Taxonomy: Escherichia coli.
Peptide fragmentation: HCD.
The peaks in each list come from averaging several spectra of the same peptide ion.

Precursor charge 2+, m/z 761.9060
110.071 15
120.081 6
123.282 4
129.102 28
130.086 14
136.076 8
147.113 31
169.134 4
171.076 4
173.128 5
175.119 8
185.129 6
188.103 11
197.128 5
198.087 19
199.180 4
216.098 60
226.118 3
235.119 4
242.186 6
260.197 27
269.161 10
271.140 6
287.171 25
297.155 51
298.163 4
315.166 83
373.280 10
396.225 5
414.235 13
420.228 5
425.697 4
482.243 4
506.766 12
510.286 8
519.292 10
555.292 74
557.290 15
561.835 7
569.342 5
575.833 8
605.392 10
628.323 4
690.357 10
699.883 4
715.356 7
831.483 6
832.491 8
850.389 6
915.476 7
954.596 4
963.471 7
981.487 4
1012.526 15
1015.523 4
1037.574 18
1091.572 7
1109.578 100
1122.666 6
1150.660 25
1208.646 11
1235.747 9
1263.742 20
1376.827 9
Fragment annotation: 110.071 -> Imm-H, 129.102 -> y1-18, 130.086 -> y1-17, 147.113 -> y1, 169.134 -> internal-VP-28, 188.103 -> a2, 197.128 -> internal-VP, 198.087 -> b2-18, 216.098 -> b2, 242.186 -> y2-18, 260.197 -> y2, 287.171 -> a3, 297.155 -> b3-18, 298.163 -> b3-18 M+1, 315.166 -> b3, 396.225 -> b4-18, 414.235 -> b4, 420.228 -> y3, 506.766 -> y9^2, 555.292 -> y10^2, 557.290 -> y4, 628.323 -> y5, 715.356 -> y6, 915.476 -> y8, 1012.526 -> y9, 1091.572 -> y10-18, 1109.578 -> y10, 1208.646 -> y11
ID: NTVVPPSLSAHC(cam)LK
How sure: high
Mods: carbamidomethylation on C12 | Calculated monoisotopic mass: 1521.7973 Da | Organism: Escherichia coli | Stretches of unproven order: N1-T2, S7-L8